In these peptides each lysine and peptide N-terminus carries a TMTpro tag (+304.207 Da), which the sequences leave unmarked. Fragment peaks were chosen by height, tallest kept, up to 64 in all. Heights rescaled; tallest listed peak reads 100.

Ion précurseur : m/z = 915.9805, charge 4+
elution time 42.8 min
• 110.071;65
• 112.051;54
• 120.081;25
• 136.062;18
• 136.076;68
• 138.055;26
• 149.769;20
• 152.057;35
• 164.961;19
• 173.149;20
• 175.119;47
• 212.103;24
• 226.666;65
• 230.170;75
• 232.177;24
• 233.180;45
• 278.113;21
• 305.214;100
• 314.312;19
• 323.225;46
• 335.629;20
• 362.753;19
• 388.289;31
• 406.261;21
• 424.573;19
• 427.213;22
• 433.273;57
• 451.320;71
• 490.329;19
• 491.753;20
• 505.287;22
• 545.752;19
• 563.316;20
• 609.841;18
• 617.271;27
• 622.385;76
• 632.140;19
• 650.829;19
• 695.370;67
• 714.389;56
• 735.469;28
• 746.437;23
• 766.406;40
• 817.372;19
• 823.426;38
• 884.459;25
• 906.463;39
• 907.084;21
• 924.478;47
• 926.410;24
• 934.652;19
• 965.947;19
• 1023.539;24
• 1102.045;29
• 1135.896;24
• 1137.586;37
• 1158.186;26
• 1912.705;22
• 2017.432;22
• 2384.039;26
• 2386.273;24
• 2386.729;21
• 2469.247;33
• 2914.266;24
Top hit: QFDAGTVNYEQPTKDGIDHSNIGNK (prob. 90%)
Intensity explained: 39%
Organism: Homo sapiens
Neutral mass: 3659.893 Da
Order taken from the database: F2-D3, Y9-N21, G23-N24
Peaks accounted for:
305.214 → whole tag
622.385 → y3
451.320 → y1
136.076 → immonium Y
695.370 → b3
110.071 → immonium H
433.273 → b1
924.478 → b6
766.406 → b4
906.463 → b6-H2O
823.426 → b5
1137.586 → b8
735.469 → y4
120.081 → immonium F
1023.539 → b7
746.437 → PTKD internal
563.316 → b2-NH3

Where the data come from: The sample originates from Homo sapiens. The proteins were cleaved with trypsin. For these measurements the instrument was Orbitrap Exploris 480 and fragmentation was done by HCD.